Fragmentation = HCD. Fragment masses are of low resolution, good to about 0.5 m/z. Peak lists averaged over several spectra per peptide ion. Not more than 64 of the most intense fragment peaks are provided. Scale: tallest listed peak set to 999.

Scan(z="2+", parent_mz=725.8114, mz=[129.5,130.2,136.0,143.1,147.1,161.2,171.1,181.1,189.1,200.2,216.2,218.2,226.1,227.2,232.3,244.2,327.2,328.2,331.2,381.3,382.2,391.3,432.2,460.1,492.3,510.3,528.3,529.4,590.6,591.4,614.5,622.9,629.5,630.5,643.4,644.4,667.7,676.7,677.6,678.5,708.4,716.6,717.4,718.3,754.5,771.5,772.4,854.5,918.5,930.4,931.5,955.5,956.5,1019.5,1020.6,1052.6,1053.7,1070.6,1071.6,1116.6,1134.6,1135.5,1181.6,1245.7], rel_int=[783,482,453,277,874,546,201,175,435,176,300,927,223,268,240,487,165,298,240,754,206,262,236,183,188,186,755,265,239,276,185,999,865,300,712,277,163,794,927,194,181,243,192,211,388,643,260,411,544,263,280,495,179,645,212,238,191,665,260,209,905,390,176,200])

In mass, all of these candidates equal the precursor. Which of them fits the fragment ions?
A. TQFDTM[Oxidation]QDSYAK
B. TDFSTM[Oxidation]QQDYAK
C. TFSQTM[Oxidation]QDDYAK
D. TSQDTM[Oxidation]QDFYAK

D = TSQDTM[Oxidation]QDFYAK.

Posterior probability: 0.99
Peak assignments: 218.2 y2, 1134.6 y9, 147.1 y1, 528.3 y4, 381.3 y3, 643.4 y5, 1070.6 b9, 1019.5 y8, 771.5 y6, 161.2 a2, 918.5 y7, 130.2 y1-17, 136.0 immonium Y, 189.1 b2, 1135.5 y9 iso1, 644.4 y5 iso1, 529.4 y4 iso1, 772.4 y6 iso1, 1071.6 b9 iso1, 432.2 b4, 1020.6 y8 iso1, 1116.6 y9-18, 382.2 y3 iso1, 171.1 b2-18, 1245.7 y10-17, 510.3 y4-18 or y8(2+), 460.1 y7(2+), 200.2 y2-18